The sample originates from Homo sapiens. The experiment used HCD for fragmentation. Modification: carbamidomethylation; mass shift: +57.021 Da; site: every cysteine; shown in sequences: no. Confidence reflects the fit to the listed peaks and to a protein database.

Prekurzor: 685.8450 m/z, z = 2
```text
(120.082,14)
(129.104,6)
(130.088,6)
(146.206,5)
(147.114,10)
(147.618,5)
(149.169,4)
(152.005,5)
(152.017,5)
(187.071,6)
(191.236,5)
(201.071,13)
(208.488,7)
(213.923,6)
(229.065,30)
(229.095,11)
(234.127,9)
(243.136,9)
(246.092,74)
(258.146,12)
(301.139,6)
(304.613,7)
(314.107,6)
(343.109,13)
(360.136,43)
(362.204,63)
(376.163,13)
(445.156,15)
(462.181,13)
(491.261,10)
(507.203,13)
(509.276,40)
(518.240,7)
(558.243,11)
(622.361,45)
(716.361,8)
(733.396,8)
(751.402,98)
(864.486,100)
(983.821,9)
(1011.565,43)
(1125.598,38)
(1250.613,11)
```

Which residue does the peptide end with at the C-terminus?
K, lysine.

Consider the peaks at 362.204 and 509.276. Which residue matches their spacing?
Between the peaks lies a gap of 147.072, matching phenylalanine (F), for which the residue mass is 147.068.

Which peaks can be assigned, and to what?
* 147.114 = y1 +K
* 362.204 = y3 +SQ
* 509.276 = y4 +F
* 622.361 = y5 +L
* 751.402 = y6 +E
* 864.486 = y7 +I
* 1011.565 = y8 +F
* 1125.598 = y9 +N
* 246.092 = b2 +MN
* 360.136 = b3 +N
* 507.203 = b4 +F
* 129.104 = y1-18
* 130.088 = y1-17
* 258.146 = y2-17
* 491.261 = y4-18
* 733.396 = y6-18
* 229.065 = b2-17
* 343.109 = b3-17
* 229.095 = int NN
* 243.136 = int IE
* 376.163 = int NNF
* 120.082 = imm(F)

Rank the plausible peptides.
- MNNFIELFSQK (0.99)

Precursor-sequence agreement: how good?
Referenced to the computed m/z of 685.8423, the error is +4.0 ppm.

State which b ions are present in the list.
b2, b3 and b4.